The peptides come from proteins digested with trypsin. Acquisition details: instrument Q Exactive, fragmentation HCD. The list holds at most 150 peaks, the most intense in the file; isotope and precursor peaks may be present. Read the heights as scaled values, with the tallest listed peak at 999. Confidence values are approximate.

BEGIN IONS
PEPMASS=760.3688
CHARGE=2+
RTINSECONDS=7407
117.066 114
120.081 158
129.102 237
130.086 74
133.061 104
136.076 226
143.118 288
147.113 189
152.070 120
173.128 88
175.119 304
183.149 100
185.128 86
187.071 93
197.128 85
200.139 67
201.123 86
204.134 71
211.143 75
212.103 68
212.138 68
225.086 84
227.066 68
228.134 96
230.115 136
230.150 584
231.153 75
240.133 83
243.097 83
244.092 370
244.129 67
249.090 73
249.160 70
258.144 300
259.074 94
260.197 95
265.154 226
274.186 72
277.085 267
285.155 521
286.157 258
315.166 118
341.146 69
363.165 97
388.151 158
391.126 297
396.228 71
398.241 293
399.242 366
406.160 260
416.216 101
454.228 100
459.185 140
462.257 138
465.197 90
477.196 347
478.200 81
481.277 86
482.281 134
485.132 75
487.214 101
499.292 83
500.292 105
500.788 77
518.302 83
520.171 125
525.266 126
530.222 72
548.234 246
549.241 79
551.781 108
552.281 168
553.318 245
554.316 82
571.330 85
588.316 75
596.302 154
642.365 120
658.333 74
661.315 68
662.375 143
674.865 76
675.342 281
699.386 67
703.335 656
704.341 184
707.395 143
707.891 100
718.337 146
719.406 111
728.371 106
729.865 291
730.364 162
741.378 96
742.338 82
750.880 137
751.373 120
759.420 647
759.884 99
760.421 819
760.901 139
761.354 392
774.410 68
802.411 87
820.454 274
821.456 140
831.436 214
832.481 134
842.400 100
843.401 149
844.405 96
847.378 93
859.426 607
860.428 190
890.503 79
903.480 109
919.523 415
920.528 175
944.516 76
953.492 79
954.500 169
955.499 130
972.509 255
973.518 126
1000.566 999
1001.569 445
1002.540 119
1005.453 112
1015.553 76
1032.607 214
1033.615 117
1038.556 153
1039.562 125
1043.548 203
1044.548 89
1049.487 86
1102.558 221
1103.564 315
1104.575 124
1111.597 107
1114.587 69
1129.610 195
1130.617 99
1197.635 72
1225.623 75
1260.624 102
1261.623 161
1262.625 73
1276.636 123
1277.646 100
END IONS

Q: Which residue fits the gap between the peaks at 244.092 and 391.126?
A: The distance between the peaks is 147.034, which fits the residue mass of methionine (M) with oxidation, 147.035.

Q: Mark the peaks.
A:
m/z 147.113: y1 +K
m/z 260.197: y2 +L
m/z 462.257: y4 +SD
m/z 662.375: y6 +TV
m/z 832.481: y8 +GL
m/z 1000.566: y10 +PA
m/z 500.788: y10^2
m/z 1129.610: y11 +E
m/z 1276.636: y12 +M(ox)
m/z 244.092: b2 +DQ
m/z 391.126: b3 +M(ox)
m/z 520.171: b4 +E
m/z 129.102: y1-H2O
m/z 130.086: y1-NH3
m/z 1111.597: y11-H2O
m/z 227.066: b2-NH3
m/z 728.371: precursor-CH4SO^2
m/z 1001.569: y10 M+1
m/z 1130.617: y11 M+1
m/z 1277.646: y12 M+1

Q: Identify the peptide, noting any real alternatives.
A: DQM(ox)EPAGLTVSDLK (confidence 99%)

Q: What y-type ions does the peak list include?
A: y1, y2, y4, y6, y8, y10, y11 and y12.